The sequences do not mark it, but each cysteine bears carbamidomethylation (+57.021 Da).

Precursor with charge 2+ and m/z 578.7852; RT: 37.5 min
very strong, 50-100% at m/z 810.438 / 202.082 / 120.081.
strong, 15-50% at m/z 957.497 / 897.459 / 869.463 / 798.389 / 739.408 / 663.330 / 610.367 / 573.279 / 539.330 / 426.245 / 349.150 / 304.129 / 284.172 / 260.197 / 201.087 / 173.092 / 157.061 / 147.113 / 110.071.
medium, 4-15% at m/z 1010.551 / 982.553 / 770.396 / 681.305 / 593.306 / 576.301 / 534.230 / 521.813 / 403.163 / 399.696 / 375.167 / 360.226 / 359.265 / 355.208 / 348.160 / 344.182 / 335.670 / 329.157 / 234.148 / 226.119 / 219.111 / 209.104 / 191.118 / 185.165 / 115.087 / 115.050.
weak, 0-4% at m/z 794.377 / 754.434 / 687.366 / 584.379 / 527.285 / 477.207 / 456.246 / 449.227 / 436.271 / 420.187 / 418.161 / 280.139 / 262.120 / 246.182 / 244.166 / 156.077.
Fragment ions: 147.113: y1 +K | 234.148: y2 +S | 348.160: b3 +(pyro)-QVH | 477.207: b4 +E | 534.230: b5 +G | 681.305: b6 +F | 794.377: b7 +L | 663.330: y6-17 | 110.071: immonium H | 120.081: immonium F
Leading candidate: (pyro)-QVHEGFLESK
ID confidence: 99%
Formula: C52H77N13O17
Calculated monoisotopic mass: 1155.5560 Da
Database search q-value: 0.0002
Source protein: Neutral amino acid uniporter 4 (SLC36A4, Q6YBV0)
Location: 180-189
Residues the ladder does not order: Q1-H3

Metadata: This sample is of Homo sapiens origin. Sample conditions: strain: ARPE-19; material: late endosomes; genotype: wild type. Digestion: trypsin. Source instrument: Q Exactive HF.